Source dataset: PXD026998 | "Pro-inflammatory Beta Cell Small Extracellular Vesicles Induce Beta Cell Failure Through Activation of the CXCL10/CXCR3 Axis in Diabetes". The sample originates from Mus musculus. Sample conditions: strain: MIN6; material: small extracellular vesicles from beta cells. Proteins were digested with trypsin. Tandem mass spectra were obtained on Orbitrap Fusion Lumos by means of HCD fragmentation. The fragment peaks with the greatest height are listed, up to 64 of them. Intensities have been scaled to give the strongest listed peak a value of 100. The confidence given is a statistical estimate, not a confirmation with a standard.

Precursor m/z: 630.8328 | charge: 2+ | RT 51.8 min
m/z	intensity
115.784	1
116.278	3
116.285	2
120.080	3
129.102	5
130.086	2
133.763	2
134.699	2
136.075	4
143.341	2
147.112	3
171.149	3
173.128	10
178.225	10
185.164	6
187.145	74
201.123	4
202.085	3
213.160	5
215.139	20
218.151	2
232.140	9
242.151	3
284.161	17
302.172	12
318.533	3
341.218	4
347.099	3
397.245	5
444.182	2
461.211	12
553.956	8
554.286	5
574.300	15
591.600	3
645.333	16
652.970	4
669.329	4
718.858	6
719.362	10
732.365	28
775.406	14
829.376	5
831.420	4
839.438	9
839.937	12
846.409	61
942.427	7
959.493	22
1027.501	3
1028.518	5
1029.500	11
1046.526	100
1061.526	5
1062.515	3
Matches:
1. TISINSAINDGR (prob. 99%)
Modified residues: none
Molecular formula: C51H89N17O20
Share of listed intensity explained: 72%
Backbone bonds with an ion: 8 of 11
Protein match: Neuroendocrine convertase 2 (Pcsk2, P21661)
Position in protein: 327-338
Taxon: Mus musculus
Measured neutral mass: 1259.651 Da
Specificity: one end was not made by the enzyme
Order taken from the database: T1-I2, N9-D10, G11-R12
Labelled peaks:
173.13: int IS-CO
187.15: a2+
201.12: int IS
215.14: b2+
232.14: y2+
284.16: b3-H2O+
302.17: b3+
397.25: b4-H2O+
444.18: y4-NH3+
461.21: y4+
574.30: y5+
645.33: y6+
732.37: y7+
829.38: y8-NH3+
846.41: y8+
959.49: y9+
1028.52: y10-H2O+
1029.50: y10-NH3+
1046.53: y10+